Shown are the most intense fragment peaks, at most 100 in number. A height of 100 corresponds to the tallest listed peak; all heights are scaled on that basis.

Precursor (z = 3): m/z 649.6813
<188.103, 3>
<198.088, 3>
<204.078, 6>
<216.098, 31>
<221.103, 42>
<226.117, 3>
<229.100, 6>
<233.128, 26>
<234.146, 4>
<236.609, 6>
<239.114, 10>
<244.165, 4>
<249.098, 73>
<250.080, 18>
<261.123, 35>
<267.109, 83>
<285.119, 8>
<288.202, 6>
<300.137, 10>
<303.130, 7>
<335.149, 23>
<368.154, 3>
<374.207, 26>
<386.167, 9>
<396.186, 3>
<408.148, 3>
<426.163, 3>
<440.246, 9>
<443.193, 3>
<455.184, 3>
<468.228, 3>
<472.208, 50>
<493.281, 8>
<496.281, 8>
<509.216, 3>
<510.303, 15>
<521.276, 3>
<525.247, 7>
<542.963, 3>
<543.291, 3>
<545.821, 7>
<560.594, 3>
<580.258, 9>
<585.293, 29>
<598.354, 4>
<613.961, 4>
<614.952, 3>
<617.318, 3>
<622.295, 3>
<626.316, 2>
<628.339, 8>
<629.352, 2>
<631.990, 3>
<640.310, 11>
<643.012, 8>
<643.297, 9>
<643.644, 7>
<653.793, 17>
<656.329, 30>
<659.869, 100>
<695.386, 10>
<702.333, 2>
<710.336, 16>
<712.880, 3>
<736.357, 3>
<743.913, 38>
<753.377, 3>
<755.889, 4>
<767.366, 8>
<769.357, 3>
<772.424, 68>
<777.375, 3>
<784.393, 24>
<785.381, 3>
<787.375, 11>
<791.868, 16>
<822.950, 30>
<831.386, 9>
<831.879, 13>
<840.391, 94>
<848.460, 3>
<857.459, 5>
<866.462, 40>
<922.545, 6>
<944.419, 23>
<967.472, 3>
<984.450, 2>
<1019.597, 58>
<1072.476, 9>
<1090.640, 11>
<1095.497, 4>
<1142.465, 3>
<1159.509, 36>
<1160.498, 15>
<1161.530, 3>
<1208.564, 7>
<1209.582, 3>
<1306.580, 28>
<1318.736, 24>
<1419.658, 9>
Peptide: TNSTGPAPMAPPRAPGPLSK
Match confidence: 99%
PTMs: none | Precursor mass error: +9.1 ppm | Bond coverage: 11 of 19 | Organism: Homo sapiens
Marked peaks: y13++ = 659.869, y16++ = 772.424, y10 = 1019.597, y18++ = 866.462, y15++ = 743.913, b2 = 216.098, y17++ = 822.950, y13 = 1318.736, y10++ = 510.303, y11 = 1090.640, y14++ = 695.386, int. APM = 300.137, b4-H2O = 386.167, b3-H2O = 285.119, y11++ = 545.821, b3 = 303.130, y9 = 922.545, y18-H2O++ = 857.459, y6 = 598.354, y2 = 234.146, b2-H2O = 198.088, a2 = 188.103, b5-H2O = 443.193, int. GPA = 226.117, int. PAPMA = 468.228

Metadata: This sample is of Homo sapiens origin. Conditions of this sample: run type: fraction series; material: cell lysate tryptic digest; method: 2D SCX-RP UHPLC-MS/MS, long gradients; fraction: SCX 500 mM salt step. MS2 fragmentation method: HCD.